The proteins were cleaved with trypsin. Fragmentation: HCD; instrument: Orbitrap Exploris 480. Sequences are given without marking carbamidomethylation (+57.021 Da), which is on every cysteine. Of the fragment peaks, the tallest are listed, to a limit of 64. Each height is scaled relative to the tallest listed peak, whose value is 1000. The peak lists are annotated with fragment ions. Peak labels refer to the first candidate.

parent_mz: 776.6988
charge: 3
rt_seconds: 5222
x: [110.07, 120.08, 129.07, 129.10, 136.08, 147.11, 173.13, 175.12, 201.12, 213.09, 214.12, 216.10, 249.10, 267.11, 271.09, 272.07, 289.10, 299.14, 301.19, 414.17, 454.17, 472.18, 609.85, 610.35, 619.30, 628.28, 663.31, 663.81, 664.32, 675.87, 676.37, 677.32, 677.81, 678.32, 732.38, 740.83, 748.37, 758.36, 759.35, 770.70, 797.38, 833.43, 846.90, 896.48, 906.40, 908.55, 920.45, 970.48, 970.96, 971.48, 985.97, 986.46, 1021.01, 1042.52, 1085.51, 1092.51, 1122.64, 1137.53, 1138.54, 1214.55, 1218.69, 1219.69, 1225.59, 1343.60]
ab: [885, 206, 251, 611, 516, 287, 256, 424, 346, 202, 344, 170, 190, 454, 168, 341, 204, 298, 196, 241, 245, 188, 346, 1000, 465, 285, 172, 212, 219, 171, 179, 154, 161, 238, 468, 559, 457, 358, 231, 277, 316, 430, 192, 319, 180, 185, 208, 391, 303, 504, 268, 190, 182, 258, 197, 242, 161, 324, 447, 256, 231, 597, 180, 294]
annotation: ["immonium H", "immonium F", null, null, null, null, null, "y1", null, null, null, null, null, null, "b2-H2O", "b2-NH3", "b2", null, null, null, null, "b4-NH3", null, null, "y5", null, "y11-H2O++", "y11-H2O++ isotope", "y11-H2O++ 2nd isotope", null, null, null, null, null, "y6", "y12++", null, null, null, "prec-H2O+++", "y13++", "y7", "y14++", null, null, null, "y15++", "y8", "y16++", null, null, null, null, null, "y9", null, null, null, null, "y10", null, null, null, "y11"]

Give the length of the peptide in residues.
Residues: 19.

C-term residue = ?
The residue is arginine (R).

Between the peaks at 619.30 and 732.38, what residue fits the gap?
The distance between the peaks is 113.08, which fits the residue mass of leucine or isoleucine (L/I), 113.08.

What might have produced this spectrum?
#1 QCVTFVLHEEDHTLGNCLR (prob. 99%)